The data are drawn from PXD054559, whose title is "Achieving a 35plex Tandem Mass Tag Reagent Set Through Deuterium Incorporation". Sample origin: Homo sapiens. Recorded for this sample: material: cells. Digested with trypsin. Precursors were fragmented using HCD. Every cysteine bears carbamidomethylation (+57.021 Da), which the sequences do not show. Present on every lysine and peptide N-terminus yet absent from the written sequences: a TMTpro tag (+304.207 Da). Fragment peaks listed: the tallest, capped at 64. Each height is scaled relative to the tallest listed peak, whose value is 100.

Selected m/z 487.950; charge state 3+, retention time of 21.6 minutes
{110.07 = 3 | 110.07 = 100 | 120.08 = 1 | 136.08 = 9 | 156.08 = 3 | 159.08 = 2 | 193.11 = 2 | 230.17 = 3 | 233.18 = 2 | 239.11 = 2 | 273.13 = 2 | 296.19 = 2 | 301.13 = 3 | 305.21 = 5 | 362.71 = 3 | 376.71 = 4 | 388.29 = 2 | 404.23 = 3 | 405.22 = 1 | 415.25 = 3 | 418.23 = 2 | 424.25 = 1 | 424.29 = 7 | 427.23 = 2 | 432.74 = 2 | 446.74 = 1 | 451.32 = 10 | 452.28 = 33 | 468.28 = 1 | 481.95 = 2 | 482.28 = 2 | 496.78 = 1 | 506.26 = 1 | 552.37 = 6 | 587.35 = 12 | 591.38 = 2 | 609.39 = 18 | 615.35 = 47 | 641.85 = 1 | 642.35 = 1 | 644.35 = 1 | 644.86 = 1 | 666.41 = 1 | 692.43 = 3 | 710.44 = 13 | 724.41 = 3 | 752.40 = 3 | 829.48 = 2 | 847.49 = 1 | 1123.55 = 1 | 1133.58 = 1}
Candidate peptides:
* FYHTGTK (99%)
Modifications: only the fixed ones | Monoisotopic mass: 1460.8273 Da | Explained intensity: 91% | Backbone bonds with an ion: 6 of 6 | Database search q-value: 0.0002 | Protein's organism: Homo sapiens | Precursor neutral mass: 1460.828 Da
Assignments:
110.07  imm(H)
120.08  imm(F)
136.08  imm(Y)
159.08  int TG
239.11  int HT
273.13  int YH-28
296.19  y3-18^2
301.13  int YH
305.21  tag ion
376.71  b3^2
415.25  y5-18^2
418.23  b4-18^2
424.25  y5^2
424.29  a1
427.23  b4^2
446.74  b5-18^2
451.32  y1
452.28  b1
481.95  parent-18^3
482.28  parent-18^3+i
496.78  y6-18^2
506.26  b6^2
552.37  y2
587.35  a2
591.38  y3-18
609.39  y3
615.35  b2
692.43  y4-18
710.44  y4
724.41  a3
752.40  b3
829.48  y5-18
847.49  y5